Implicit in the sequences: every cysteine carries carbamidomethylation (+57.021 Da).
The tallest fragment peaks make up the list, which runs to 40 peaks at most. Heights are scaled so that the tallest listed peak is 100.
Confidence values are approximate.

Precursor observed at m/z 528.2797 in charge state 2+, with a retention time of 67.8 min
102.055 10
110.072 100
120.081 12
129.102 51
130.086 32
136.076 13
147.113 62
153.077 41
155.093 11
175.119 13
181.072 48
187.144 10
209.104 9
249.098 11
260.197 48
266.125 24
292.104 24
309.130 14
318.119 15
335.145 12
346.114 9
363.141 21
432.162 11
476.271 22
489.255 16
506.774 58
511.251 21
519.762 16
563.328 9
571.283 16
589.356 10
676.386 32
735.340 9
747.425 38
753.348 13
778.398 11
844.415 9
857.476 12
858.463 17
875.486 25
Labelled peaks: 147.113 = y1 +K, 260.197 = y2 +L, 476.271 = y4 +SE, 589.356 = y5 +I, 676.386 = y6 +S, 747.425 = y7 +A, 875.486 = y8 +Q, 181.072 = b1 +(+43.01)-H, 309.130 = b2 +Q, 129.102 = y1-H2O, 130.086 = y1-NH3, 857.476 = y8-H2O, 858.463 = y8-NH3, 292.104 = b2-NH3, 363.141 = b3-NH3, 153.077 = a1, 519.762 = p-NH3++, 102.055 = imm E, 110.072 = imm H
Candidates:
  (+43.01)-HQASISELK: 0.99
Modified residues: carbamylation on the N-terminus; Formula: C44H74N14O16; Matched intensity: 67%; Bonds covered: 7 of 8; Protein match: Band 4.1-like protein 2 (EPB41L2, O43491); Position in protein: 644-652; Organism: Homo sapiens; Residues the ladder does not order: S6-E7

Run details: The sample comes from Homo sapiens. Conditions of this sample: material: cell line; strain: KURAMOCHI. enzyme=trypsin. The method of fragmentation was HCD.